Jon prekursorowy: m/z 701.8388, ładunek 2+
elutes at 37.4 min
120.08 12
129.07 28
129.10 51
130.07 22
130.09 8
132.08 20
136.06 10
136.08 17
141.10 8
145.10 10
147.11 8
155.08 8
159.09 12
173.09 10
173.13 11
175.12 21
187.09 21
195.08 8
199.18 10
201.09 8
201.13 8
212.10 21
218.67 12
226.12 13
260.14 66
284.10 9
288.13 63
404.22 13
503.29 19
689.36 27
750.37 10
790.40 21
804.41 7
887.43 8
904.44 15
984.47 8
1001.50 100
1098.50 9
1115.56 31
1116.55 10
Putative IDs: {"TWNPNTGEVTQR": "secure, 99%"}
PTMs: none | Precursor error: -0.5 ppm | Share of listed intensity explained: 53% | Bonds covered: 8 of 11 | Source protein: Galactose oxidase (ALT_3262, A0AAN4PGI6) | Position in protein: 261-272 | Peptide ends: one end was not made by the enzyme
Explained peaks:
175.12: y1 +R
404.22: y3 +TQ
503.29: y4 +V
689.36: y6 +GE
790.40: y7 +T
904.44: y8 +N
1001.50: y9 +P
288.13: b2 +TW
887.43: y8-17
984.47: y9-17
260.14: a2
173.13: int(VT-28)
201.13: int(VT)
212.10: int(NP)
159.09: imm W

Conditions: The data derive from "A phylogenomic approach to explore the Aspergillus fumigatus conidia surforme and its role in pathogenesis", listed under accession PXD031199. Sample details: material: conidial surface peptides (trypsin shaving); medium: potato dextrose agar. The enzyme used for digestion was trypsin. Instrument for these spectra: Q Exactive HF.